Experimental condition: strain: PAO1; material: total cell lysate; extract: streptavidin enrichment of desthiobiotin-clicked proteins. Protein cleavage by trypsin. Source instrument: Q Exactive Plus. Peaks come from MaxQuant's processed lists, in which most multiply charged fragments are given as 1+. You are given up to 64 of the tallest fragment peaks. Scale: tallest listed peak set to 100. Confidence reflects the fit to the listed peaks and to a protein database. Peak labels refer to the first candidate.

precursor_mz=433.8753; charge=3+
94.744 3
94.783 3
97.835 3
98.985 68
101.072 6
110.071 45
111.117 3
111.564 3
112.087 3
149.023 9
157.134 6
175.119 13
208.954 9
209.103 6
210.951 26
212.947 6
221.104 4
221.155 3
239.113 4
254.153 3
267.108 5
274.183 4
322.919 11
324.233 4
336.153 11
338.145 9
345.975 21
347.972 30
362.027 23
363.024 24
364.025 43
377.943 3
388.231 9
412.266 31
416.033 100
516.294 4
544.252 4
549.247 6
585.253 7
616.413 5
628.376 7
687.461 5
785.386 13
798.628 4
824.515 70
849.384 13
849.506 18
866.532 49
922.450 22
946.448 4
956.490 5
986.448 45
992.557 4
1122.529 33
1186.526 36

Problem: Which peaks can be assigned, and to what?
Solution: 175.119: y1, 388.231: y3, 516.294: y4, 849.384: y7, 986.448: y8, 1186.526: y10, 785.386: y7-CH4SO, 922.450: y8-CH4SO, 549.247: y9-H2O++, 1122.529: y10-CH4SO, 585.253: y10-NH3++, 157.134: a2, 338.145: int. AEH, 101.072: Imm-Q, 110.071: Imm-H, 112.087: Imm-R-NH3

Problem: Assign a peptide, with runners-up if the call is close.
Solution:
1. IAEHGM(+15.99)EQNVR (confidence 99%)